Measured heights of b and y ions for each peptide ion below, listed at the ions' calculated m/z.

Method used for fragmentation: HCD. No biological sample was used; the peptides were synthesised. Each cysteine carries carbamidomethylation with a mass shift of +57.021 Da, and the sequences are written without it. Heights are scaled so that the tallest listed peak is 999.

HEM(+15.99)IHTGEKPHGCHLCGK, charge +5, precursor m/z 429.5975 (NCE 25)
147.11;93 "y1"
204.13;106 "y2"
239.13;178 "y4(2+)"
267.11;92 "b2"
332.65;247 "b5(2+)"
355.83;346 "y9(3+)"
364.16;607 "y3"
383.17;98 "b6(2+)"
398.53;104 "y10(3+)"
416.18;195 "y7(2+)"
460.55;325 "y12(3+)"
476.20;105 "b8(2+)"
477.25;360 "y4"
484.71;272 "y8(2+)"
494.23;999 "y13(3+)"
527.23;162 "b4"
533.24;206 "y9(2+)"
540.25;225 "b9(2+)"
556.58;679 "b14(3+)"
690.32;111 "y12(2+)"
765.83;71 "b13(2+)"

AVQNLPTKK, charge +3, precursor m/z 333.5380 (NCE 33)
147.11;618 "y1"
171.11;324 "b2"
275.21;345 "y2"
376.26;176 "y3"
473.31;999 "y4"
586.39;121 "y5"
700.44;149 "y6"

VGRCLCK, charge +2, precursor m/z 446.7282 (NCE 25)
147.11;744 "y1"
307.14;454 "y2"
313.20;79 "b3"
373.68;240 "b6(2+)"
397.19;453 "y6(2+)"
586.31;616 "b5"
746.34;999 "b6"
793.38;226 "y6"

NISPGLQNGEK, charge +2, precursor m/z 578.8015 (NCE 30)
147.11;123 "y1"
228.13;629 "b2"
276.16;23 "y2"
315.17;244 "b3"
333.18;21 "y3"
421.72;436 "y8(2+)"
447.22;72 "y4"
465.24;217 "y9(2+)"
575.28;65 "y5"
688.36;32 "y6"
745.38;193 "y7"
824.43;22 "b8"
842.44;873 "y8"
929.47;999 "y9"

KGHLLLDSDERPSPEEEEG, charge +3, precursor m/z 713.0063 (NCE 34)
186.12;64 "b2"
205.08;204 "y2"
275.18;52 "b5(2+)"
323.18;326 "b3"
331.72;43 "b6(2+)"
389.23;97 "b7(2+)"
436.27;376 "b4"
490.26;56 "b9(2+)"
549.35;389 "b5"
632.84;200 "b11(2+)"
662.43;210 "b6"
681.36;76 "b12(2+)"
724.88;503 "b13(2+)"
777.46;178 "b7"
837.93;915 "b15(2+)"
902.45;999 "b16(2+)"
966.97;646 "b17(2+)"
979.52;195 "b9"
1108.56;59 "b10"
1264.66;44 "b11"